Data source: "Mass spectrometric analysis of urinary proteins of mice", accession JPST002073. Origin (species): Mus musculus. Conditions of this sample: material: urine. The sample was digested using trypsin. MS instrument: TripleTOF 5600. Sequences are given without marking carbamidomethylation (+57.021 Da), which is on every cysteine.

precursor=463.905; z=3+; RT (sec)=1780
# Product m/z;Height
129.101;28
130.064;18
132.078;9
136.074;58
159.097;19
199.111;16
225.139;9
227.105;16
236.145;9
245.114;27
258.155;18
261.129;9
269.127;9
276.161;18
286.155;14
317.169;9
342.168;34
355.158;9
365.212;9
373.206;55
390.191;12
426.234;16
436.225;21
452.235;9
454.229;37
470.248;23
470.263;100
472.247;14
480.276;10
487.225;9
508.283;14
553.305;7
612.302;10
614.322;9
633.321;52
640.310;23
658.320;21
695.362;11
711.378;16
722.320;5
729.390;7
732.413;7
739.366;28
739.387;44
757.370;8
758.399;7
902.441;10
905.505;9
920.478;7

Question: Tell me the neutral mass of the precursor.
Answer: Evaluating 3 × (m/z − 1.00728) gives 1388.693 Da.

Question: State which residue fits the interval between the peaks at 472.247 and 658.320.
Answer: With a residue mass of 186.079, tryptophan (W) matches the gap of 186.073.

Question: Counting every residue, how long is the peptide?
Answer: 11 residues in total.

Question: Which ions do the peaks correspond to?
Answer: Y immonium at 136.074, PE-CO internal at 199.111, PE internal at 227.105, y2+ at 276.161, VW internal at 286.155, y5++ at 317.169, b3-H2O+ at 355.158, y3+ at 373.206, b4-H2O+ at 454.229, y4+ at 470.263, b4+ at 472.247, y5+ at 633.321, b5-H2O+ at 640.310, b5+ at 658.320, precursor++ at 695.362, b6-H2O+ at 739.387, b7-H2O+ at 902.441

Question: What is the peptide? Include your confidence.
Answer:
- EDKVWVYPPEK [near certain, 99%]